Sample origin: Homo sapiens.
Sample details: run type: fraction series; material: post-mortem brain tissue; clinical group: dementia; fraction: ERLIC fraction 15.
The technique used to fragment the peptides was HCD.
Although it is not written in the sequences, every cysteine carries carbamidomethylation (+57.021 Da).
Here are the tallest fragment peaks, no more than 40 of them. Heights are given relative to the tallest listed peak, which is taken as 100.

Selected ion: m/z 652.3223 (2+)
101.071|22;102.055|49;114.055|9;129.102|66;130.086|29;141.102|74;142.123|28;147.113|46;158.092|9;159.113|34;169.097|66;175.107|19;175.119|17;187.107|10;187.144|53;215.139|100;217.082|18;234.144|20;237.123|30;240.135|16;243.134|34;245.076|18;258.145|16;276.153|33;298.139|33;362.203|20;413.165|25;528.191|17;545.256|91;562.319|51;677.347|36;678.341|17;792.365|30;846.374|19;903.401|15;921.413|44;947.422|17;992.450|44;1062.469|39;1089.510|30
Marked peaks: 147.113: y1 +K, 362.203: y3 +SQ, 562.319: y5 +SL, 677.347: y6 +N[+0.9840], 792.365: y7 +D, 921.413: y8 +E, 992.450: y9 +A, 1089.510: y10 +P, 545.256: y10++, 215.139: b2 +LT, 129.102: y1-H2O, 130.086: y1-NH3, 258.145: y2-NH3, 903.401: y8-H2O, 187.144: a2, 141.102: internal PA-CO, 169.097: internal PA, 217.082: internal ED-CO, 245.076: internal ED, 298.139: internal PAE, 413.165: internal PAED, 528.191: internal PAEDN[+0.9840], 101.071: Imm-Q, 102.055: Imm-E
Assignment: LTPAEDN[+0.9840]SLSQK
Estimated probability: 0.98
Mods: deamidation on N7 | Molecular formula: C54H90N14O23 | Calculated monoisotopic mass: 1302.6303 Da | Share of listed intensity explained: 74% | Backbone bonds with an ion: 8 of 11 | Source protein: A-type potassium channel modulatory protein DPP6 (DPP6, P42658) | Residues: 117-128 | Species: Homo sapiens